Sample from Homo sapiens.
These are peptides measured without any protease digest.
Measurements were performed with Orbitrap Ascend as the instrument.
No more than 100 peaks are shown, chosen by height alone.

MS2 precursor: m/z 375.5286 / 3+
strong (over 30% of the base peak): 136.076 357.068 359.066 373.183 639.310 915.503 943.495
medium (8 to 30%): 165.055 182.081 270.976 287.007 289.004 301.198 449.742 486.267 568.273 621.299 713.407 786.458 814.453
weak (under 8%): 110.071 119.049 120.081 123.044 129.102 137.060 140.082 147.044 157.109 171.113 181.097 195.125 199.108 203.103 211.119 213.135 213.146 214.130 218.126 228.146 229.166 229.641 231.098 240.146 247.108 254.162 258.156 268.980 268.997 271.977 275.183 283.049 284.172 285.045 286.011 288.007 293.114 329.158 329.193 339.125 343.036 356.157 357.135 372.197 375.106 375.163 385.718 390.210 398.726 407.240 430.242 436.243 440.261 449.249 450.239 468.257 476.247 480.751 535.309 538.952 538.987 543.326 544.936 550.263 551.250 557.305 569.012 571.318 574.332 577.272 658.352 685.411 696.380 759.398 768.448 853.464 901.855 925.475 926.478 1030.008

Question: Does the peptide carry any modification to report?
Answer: No.

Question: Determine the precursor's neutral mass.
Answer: 1123.564 Da, from (m/z − 1.00728) × 3.

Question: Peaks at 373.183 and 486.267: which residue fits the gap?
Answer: The difference is 113.084, which corresponds to leucine or isoleucine (L/I), residue mass 113.084.

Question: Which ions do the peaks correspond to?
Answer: y1 at 182.081 | y4 at 568.273 | y5 at 639.310 | b2 at 258.156 | b3 at 373.183 | b4 at 486.267 | b5 at 557.305 | b6 at 713.407 | b7 at 814.453 | b8 at 943.495 | y2-H2O at 293.114 | y4-H2O at 550.263 | y4-NH3 at 551.250 | y5-H2O at 621.299 | b2-H2O at 240.146 | b3-NH3 at 356.157 | b4-H2O at 468.257 | b6-NH3 at 696.380 | b7-H2O++ at 398.726 | a6 at 685.411 | a7 at 786.458 | a8 at 915.503 | int. TE-CO at 203.103 | int. AR at 228.146 | int. TE at 231.098 | int. ART at 329.193 | Y immonium at 136.076

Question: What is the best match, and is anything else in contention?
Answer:
1. RTDIARTEY (0.99)

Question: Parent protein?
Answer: Cytoplasmic dynein 1 heavy chain 1 (DYNC1H1, Q14204), residues 3544 to 3552.

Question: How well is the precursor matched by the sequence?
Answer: The error is +1.6 ppm, given a calculated m/z of 375.5280.

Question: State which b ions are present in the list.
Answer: b2, b3, b4, b5, b6, b7 and b8.

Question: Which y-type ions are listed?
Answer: y1, y4 and y5.